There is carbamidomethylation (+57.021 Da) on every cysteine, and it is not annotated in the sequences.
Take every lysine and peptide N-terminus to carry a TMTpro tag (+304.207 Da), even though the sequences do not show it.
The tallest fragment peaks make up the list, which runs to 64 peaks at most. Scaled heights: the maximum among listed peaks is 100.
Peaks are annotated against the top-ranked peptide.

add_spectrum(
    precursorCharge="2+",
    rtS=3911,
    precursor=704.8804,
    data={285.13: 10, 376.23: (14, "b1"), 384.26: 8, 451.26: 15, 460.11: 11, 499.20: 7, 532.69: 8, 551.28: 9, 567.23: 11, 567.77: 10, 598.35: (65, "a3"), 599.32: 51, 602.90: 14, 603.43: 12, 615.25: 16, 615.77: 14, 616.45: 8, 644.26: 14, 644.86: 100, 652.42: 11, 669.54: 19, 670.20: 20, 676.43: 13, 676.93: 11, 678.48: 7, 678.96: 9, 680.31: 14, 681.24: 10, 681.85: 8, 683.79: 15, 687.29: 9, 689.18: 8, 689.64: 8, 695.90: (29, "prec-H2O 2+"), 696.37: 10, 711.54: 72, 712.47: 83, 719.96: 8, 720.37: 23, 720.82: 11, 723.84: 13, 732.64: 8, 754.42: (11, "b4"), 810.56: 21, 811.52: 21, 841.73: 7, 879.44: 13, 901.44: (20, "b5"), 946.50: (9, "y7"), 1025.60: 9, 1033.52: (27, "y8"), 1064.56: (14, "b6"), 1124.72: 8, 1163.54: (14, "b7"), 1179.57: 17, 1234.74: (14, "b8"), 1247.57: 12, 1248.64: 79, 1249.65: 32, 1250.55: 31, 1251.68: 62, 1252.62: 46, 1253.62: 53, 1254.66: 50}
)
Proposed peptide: ASYQFYVAR (0.90)
Modified residues: only the fixed ones | Formula: C60[13C]7H98N14[15N]2O17 | Calculated mass: 1407.7471 Da | Mass error: -0.6 ppm | Matched intensity: 16% | Protein match: Putative esterase (KY5_3426c, A0A291QAG9) | Organism: Streptomyces formicae | Observed mass: 1407.746 Da | Residues whose order the peaks leave open: Y3-Q4

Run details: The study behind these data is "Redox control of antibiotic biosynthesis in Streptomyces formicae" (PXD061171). The specimen is from Streptomyces formicae. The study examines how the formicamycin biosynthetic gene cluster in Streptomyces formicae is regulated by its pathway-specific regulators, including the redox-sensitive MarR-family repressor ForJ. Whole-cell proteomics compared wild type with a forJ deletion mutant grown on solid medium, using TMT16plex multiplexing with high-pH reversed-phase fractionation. Conditions of this sample: material: whole-cell biomass; medium: SFM agar; time: 5 days growth. The protease here was trypsin. Recorded with CID fragmentation (instrument: Orbitrap Eclipse). Low-resolution MS/MS; allow 0.5 m/z on fragment masses.